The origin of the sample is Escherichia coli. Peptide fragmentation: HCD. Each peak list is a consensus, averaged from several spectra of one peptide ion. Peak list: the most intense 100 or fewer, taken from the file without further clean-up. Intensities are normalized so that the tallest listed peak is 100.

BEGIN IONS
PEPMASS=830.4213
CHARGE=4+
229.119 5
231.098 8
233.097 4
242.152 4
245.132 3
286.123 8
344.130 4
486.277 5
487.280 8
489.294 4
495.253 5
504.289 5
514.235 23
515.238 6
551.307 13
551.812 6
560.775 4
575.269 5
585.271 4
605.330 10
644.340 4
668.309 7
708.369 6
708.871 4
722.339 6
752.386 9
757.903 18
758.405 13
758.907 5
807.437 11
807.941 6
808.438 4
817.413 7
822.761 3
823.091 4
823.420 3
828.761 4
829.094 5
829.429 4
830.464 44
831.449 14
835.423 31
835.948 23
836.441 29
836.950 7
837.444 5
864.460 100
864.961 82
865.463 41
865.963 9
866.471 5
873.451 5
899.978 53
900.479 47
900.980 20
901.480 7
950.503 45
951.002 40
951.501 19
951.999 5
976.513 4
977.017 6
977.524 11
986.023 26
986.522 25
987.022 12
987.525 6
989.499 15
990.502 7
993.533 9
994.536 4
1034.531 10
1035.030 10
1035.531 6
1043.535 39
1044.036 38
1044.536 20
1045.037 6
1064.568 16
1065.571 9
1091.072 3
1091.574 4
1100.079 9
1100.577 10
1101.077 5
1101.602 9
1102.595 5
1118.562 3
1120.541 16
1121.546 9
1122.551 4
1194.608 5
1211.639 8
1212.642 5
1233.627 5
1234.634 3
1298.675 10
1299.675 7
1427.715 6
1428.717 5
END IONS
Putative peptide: TETKDFLPGMLDATAGGVVQADEQLLESARR
Probability: 99%
Other contenders: none close
Mods: none
Monoisotopic mass: 3317.6562 Da
Explained intensity: 83%
Cleavages seen: 18 of 30
Source protein: Uncharacterized Nudix hydrolase YfcD (yfcD, P65556)
Species: Escherichia coli
Residues the ladder does not order: T1-E2, T3-D5, P8-G9, A21-D22, E23-E27, S28-R31
Fragment assignments: internal-LD at 229.12, b2 at 231.10, internal-QL at 242.15, internal-ML at 245.13, internal-PGM at 286.12, y4 at 489.29, b9++ at 495.25, internal-KDFL at 504.29, internal-PGMLD at 514.24, internal-PGMLD M+1 at 515.24, y9++ at 551.31, y9++ M+1 at 551.81, b10++ at 560.78, b5 at 575.27, internal-PGMLDA at 585.27, y11++ at 644.34, y12++ at 708.37, y12++ M+1 at 708.87, b6 at 722.34, y13++ at 757.90, y13++ M+1 at 758.41, y13++ M+2 at 758.91, y14++ at 807.44, y14++ M+1 at 807.94, y14++ M+2 at 808.44, b7-H2O at 817.41, y24+++ at 828.76, y24+++ M+1 at 829.09, y24+++ M+2 at 829.43, b7 at 835.42, y15++ at 835.95, y15++ M+1 at 836.44, y15++ M+2 at 836.95, y15++ M+3 at 837.44, y16++ at 864.46, y16++ M+1 at 864.96, y16++ M+2 at 865.46, y16++ M+3 at 865.96, y17++ at 899.98, y17++ M+1 at 900.48, y17++ M+2 at 900.98, y17++ M+3 at 901.48, y18++ at 950.50, y18++ M+1 at 951.00, y18++ M+2 at 951.50, y18++ M+3 at 952.00, y19-H2O++ at 977.02, y19-H2O++ M+1 at 977.52, y19++ at 986.02, y19++ M+1 at 986.52, y19++ M+2 at 987.02, y19++ M+3 at 987.53, b9 at 989.50, b9 M+1 at 990.50, y20-H2O++ at 1034.53, y20-H2O++ M+1 at 1035.03, y20-H2O++ M+2 at 1035.53, y20++ at 1043.54, y20++ M+1 at 1044.04, y20++ M+2 at 1044.54, y20++ M+3 at 1045.04, y21-H2O++ at 1091.07, y21-H2O++ M+1 at 1091.57, y21++ at 1100.08, y21++ M+1 at 1100.58, y21++ M+2 at 1101.08, y9 at 1101.60, y9 M+1 at 1102.60, b10 at 1120.54, b10 M+1 at 1121.55, b10 M+2 at 1122.55, b11 at 1233.63, b11 M+1 at 1234.63